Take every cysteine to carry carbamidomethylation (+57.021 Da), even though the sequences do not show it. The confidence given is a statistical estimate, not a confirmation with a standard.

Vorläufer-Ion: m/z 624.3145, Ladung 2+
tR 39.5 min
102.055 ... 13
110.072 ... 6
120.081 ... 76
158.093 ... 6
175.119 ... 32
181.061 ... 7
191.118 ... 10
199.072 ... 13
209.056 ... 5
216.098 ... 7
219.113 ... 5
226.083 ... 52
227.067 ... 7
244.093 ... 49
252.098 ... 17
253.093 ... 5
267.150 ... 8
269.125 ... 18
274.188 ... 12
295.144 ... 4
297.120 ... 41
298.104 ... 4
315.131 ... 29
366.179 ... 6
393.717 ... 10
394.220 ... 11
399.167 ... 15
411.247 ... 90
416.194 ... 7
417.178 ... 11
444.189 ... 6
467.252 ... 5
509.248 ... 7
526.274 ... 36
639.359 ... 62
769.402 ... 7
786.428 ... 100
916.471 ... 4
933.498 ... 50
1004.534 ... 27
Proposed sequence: ENAFFLDHVR
Est. probability: 0.99
Alternatives: none in contention
Mass error: +4.0 ppm
Bonds covered: 8 of 9
From protein: Unconventional myosin-Ic (MYO1C, O00159)
Observed mass: 1246.614 Da
Residues the ladder does not order: E1-N2
Ion assignments:
102.055,a1
110.072,imm(H)
120.081,imm(F)
158.093,y1-NH3
175.119,y1
191.118,internal AF-CO
216.098,a2
219.113,internal AF
226.083,b2-H2O
227.067,b2-NH3
244.093,b2
253.093,internal DH
267.150,internal FF-CO
274.188,y2
295.144,internal FF
297.120,b3-H2O
298.104,b3-NH3
315.131,b3
366.179,internal AFF
393.717,y6^2+
394.220,y3-NH3
411.247,y3
444.189,b4-H2O
467.252,y7^2+
509.248,y4-NH3
526.274,y4
639.359,y5
769.402,y6-NH3
786.428,y6
916.471,y7-NH3
933.498,y7
1004.534,y8

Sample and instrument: The sample analysed here came from Homo sapiens. Fragmentation | HCD.